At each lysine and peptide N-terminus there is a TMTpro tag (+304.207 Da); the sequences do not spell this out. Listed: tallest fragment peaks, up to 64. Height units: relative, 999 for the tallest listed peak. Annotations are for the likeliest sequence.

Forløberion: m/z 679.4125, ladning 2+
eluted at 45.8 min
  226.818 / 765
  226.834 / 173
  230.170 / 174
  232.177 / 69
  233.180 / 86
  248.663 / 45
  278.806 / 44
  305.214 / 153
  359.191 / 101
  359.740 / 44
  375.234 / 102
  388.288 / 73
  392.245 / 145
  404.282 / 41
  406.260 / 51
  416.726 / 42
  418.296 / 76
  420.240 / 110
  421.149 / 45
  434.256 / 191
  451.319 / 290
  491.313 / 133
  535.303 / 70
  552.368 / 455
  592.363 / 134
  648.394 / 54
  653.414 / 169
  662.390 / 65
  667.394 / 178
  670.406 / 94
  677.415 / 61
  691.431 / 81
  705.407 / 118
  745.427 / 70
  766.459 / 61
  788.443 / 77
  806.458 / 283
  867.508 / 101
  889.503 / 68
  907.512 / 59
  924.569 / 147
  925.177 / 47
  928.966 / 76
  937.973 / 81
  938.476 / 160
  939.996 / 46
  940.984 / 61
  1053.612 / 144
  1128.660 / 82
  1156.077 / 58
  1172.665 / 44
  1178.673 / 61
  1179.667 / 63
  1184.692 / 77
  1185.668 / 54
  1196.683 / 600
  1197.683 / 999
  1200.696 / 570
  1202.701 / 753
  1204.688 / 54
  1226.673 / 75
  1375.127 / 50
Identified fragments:
451.319	y1
552.368	y2
667.394	y3
766.459	y4
867.508	y5
434.256	y5²⁺
392.245	b1
491.313	b2
592.363	b3
691.431	b4
806.458	b5
907.512	b6
788.443	b5-H2O
889.503	b6-H2O
670.406	prec-H2O²⁺
305.214	cleaved tag
Peptide call: SVTVDTK, 99%
Mods: only the fixed ones
Calculated mass: 1356.8110 Da
Precursor error: -0.4 ppm
Explained intensity: 26%
Bond coverage: 6 of 6
Taxon: Bdellovibrio bacteriovorus
Measured neutral mass: 1356.810 Da

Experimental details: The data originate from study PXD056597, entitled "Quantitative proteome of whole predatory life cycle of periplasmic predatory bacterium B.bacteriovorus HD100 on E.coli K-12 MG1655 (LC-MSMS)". The sample originates from Bdellovibrio bacteriovorus HD100. Recorded for this sample: strain: HD100 and K-12 MG1655; material: cell pellet; genotype: wild type; medium: Ca/HEPES buffer. The proteins had been digested by trypsin. Instrument | Orbitrap Fusion Lumos.